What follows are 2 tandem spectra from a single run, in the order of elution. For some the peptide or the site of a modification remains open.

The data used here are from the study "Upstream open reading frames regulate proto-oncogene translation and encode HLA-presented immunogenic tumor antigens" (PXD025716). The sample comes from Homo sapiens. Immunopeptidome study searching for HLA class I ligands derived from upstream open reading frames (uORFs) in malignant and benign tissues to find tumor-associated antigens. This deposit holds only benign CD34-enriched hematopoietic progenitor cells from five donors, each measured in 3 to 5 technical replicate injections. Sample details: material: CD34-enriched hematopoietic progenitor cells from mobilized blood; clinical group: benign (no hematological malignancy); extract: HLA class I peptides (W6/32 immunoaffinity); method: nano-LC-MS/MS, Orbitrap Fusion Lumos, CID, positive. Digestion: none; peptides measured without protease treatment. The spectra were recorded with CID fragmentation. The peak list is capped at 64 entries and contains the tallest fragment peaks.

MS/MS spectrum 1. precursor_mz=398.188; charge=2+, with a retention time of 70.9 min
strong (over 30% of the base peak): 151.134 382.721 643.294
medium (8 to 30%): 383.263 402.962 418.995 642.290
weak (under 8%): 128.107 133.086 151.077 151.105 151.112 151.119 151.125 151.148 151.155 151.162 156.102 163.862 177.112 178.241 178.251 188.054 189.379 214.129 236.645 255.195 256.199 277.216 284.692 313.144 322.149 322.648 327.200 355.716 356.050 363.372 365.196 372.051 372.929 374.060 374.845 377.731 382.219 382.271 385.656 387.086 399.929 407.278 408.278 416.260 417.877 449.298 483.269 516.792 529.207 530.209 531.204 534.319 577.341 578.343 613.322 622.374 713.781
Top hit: no peptide assigned

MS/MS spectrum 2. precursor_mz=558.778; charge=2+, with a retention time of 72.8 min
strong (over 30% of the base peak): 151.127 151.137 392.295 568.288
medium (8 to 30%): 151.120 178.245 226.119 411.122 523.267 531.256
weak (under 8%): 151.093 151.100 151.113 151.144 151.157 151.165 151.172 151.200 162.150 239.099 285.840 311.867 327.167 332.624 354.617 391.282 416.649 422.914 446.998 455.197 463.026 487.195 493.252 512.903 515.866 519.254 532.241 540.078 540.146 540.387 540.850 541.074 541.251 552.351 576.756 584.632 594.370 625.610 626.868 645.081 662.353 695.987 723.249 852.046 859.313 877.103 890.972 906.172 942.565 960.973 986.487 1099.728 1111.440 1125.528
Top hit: unidentified